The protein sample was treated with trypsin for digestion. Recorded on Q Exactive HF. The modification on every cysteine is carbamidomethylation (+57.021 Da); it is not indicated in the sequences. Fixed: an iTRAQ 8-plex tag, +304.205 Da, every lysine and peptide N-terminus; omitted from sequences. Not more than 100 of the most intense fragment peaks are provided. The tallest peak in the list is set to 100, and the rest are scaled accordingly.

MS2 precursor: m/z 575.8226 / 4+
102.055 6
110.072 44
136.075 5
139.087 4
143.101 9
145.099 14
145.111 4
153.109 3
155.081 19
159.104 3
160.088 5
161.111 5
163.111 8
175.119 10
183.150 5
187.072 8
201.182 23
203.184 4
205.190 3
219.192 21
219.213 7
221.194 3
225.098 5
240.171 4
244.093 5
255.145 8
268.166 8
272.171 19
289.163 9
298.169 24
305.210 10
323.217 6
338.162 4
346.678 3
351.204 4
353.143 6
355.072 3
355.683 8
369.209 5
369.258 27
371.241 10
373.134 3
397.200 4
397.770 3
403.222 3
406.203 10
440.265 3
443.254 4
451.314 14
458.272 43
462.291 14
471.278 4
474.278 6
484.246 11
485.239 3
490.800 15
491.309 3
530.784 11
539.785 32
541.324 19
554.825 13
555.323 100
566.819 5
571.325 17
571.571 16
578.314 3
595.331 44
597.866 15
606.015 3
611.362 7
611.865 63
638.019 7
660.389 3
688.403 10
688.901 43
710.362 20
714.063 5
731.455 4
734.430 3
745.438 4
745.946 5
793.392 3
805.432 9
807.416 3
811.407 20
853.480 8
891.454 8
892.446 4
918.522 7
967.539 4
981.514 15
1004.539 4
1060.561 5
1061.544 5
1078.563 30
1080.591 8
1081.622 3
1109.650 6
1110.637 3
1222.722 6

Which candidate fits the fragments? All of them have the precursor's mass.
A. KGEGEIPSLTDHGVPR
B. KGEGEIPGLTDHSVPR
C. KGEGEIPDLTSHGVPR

B
Matched b and y ions: 15 for A, 24 for B and 15 for C.

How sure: confident, 99%
Fragment ions:
mz,ion
102.055,E immonium
110.072,H immonium
155.081,int. PG
175.119,y1
187.072,int. GE
225.098,int. HS
244.093,int. GEG
255.145,y2-NH3
268.166,int. IPG
272.171,y2
289.163,y5-H2O^2
298.169,y5^2
305.210,whole tag
346.678,y6-H2O^2
355.683,y6^2
369.209,int. PGLT
369.258,b1^2
371.241,y3
373.134,int. GEGE
397.200,y7-H2O^2
397.770,b2^2
406.203,y7^2
440.265,y4-H2O
458.272,y4
462.291,b3^2
490.800,b4^2
530.784,y10-H2O^2
539.785,y10^2
555.323,b5^2
571.325,precursor-H2O^4
571.571,precursor-NH3^4
595.331,y5
611.865,b6^2
660.389,b7^2
688.901,b8^2
710.362,y6
745.438,b9^2
745.946,b9^2 isotope
793.392,y7-H2O
811.407,y7
853.480,b11^2
981.514,y9
1061.544,y10-NH3
1078.563,y10
1222.722,b6